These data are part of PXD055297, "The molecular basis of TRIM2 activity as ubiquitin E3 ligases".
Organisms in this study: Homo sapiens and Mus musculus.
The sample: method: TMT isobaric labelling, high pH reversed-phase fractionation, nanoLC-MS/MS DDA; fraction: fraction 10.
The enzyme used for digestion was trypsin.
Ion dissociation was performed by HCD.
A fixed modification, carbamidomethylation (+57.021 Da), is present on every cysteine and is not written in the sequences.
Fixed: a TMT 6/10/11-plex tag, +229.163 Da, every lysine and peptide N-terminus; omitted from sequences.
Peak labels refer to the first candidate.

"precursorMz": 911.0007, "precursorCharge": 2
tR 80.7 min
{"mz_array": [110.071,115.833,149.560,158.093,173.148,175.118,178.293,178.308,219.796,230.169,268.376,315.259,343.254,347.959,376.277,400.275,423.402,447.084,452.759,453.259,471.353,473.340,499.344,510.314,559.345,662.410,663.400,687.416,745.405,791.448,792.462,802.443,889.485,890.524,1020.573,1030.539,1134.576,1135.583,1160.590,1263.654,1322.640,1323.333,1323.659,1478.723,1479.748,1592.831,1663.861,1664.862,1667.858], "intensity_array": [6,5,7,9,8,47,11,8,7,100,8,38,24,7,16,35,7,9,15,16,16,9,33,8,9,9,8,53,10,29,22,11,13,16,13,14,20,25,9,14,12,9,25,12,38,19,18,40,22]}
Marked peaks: 158.09: y1-NH3, 175.12: y1, 230.17: whole tag, 315.26: a1, 343.25: b1, 400.28: b2, 471.35: a3, 499.34: b3, 559.35: y5, 662.41: b4, 687.42: y6, 791.45: b5, 802.44: y7, 890.52: b6, 1030.54: y9, 1134.58: b8, 1135.58: b8 M+1, 1322.64: y11, 1478.72: y13
Call: LGVYEVEDQLTAVR
Conf.: 0.65
Lower-ranked matches: LGVYEVEDQITAVR (0.30)
The sequence fits with Ile and with Leu.
Neutral mass: 1819.987 Da